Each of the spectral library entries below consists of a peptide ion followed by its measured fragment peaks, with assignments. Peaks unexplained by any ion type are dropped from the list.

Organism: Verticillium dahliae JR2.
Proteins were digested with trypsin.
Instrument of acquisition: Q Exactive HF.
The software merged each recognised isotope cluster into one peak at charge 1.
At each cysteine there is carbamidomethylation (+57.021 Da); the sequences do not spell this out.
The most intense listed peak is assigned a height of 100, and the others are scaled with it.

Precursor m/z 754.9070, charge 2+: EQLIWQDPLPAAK
- 129.102;24 = y1-H2O+
- 147.113;15 = y1+
- 159.092;100 = imm(W)
- 218.151;6 = y2+
- 240.099;31 = b2-H2O+
- 242.150;8 = internal-QL
- 258.109;51 = b2+
- 315.143;10 = internal-WQ
- 353.181;36 = b3-H2O+
- 371.193;39 = b3+
- 386.240;62 = y4+
- 428.229;17 = internal-IWQ
- 596.379;55 = y6+
- 711.403;8 = y7+
- 1025.537;52 = y9+
- 1138.625;8 = y10+
- 1251.706;9 = y11+
Chance of being right: 99%

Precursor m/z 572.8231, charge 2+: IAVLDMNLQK
- 86.097;100 = imm(L/I)
- 129.103;11 = y1-H2O+
- 143.119;9 = internal-AV-CO
- 147.113;4 = y1+
- 157.134;55 = a2+
- 171.114;9 = internal-AV
- 185.129;95 = b2+
- 185.165;23 = internal-VL-CO
- 213.161;9 = internal-VL
- 228.136;7 = internal-NL
- 257.161;4 = y2-H2O+
- 258.147;9 = y2-NH3+
- 275.173;12 = y2+
- 284.196;18 = b3+
- 361.119;13 = internal-DMN
- 388.258;13 = y3+
- 474.206;11 = internal-LDMN
- 502.302;12 = y4+
- 633.340;21 = y5+
- 748.367;52 = y6+
- 861.453;52 = y7+
- 960.520;30 = y8+
- 1031.552;23 = y9+
Chance of being right: 99%

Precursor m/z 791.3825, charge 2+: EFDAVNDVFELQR
- 120.081;14 = imm(F)
- 158.092;2 = y1-NH3+
- 175.119;14 = y1+
- 187.071;5 = internal-DA
- 249.124;22 = a2+
- 259.108;27 = b2-H2O+
- 263.104;5 = internal-FD
- 277.119;6 = b2+
- 303.177;7 = y2+
- 329.146;6 = internal-VND
- 334.139;7 = internal-FDA
- 374.134;49 = b3-H2O+
- 392.144;15 = b3+
- 416.261;13 = y3+
- 445.173;24 = b4-H2O+
- 463.183;8 = b4+
- 544.241;2 = b5-H2O+
- 545.303;12 = y4+
- 692.375;41 = y5+
- 906.470;23 = y7+
- 1003.488;14 = y8-NH3+
- 1020.509;100 = y8+
- 1102.548;2 = y9-NH3+
- 1119.578;39 = y9+
- 1190.610;19 = y10+
- 1288.615;3 = y11-NH3+
- 1305.650;15 = y11+
Chance of being right: 99%